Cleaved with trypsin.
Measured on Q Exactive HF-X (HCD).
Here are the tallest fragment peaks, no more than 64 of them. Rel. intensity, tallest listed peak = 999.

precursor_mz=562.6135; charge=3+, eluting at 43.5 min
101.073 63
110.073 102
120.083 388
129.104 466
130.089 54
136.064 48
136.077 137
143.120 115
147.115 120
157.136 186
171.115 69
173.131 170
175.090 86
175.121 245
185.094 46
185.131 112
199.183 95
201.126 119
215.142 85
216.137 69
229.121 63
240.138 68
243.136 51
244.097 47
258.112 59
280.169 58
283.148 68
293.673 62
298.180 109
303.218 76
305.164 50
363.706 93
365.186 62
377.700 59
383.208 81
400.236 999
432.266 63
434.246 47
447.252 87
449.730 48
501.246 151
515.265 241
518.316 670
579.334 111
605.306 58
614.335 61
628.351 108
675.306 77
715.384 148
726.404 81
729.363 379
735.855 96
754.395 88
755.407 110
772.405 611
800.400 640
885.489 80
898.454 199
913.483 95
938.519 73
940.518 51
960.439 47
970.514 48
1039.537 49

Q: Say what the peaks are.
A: immonium Q at 101.073, immonium F at 120.083, y1 at 175.121, b2 at 216.137, y2 at 303.218, y5^2 at 363.706, y3 at 432.266, y7^2 at 449.730, y4 at 579.334, y10-NH3^2 at 605.306, b6 at 675.306, y5 at 726.404, y12^2 at 735.855, y7 at 898.454, b9 at 960.439

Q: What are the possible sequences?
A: SKEDQSLGDFFEKR
Assignment confidence: 90%
Likely co-fragmented peptide: TRQDIDALGSLDPQR/3 at m/z 562.30, with y3 at 400.236, b4 at 501.246, y4 at 515.265, b5 at 614.335, y5 at 628.351, y6 at 715.384, b6 at 729.363, y7 at 772.405, b7 at 800.400, y8 at 885.489, b8 at 913.483, b9 at 970.514